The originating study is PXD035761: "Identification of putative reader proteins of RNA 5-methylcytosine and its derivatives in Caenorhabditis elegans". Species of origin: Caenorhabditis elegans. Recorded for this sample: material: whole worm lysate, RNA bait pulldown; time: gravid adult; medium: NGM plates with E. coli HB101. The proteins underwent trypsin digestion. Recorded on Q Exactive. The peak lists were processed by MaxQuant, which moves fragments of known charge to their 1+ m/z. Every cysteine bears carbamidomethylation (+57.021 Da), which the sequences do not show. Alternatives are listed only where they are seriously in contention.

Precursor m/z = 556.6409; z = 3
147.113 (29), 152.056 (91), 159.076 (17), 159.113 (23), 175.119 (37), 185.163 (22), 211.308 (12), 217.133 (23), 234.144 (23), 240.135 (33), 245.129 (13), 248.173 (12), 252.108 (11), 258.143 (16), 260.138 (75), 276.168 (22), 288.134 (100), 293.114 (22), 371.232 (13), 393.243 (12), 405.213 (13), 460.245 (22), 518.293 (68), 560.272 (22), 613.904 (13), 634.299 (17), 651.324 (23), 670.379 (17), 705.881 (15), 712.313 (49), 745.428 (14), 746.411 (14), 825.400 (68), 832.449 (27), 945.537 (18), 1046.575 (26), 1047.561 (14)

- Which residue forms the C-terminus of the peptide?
  Arginine, R.

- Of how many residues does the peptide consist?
  Residues: 17.

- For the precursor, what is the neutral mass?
  Taking the proton mass 1.00728 off the m/z and then multiplying by 3 gives 1666.901 Da.

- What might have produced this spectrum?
  ASVIGGHTLSGAVIETR
Reliability: 99%
Other contenders: none close

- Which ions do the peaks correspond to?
  159.076 → b2
175.119 → y1
240.135 → b3-H2O
252.108 → int GGH
258.143 → b3
276.168 → y2
371.232 → b4
405.213 → y3
518.293 → y4
670.379 → y6-H2O
705.881 → y14(2+)
745.428 → y7
746.411 → y15-H2O(2+)
832.449 → y8
945.537 → y9
1046.575 → y10

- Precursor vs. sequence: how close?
  The calculated value is m/z 556.6407, and the resulting error is +0.4 ppm.

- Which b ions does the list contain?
  b2, b3 and b4.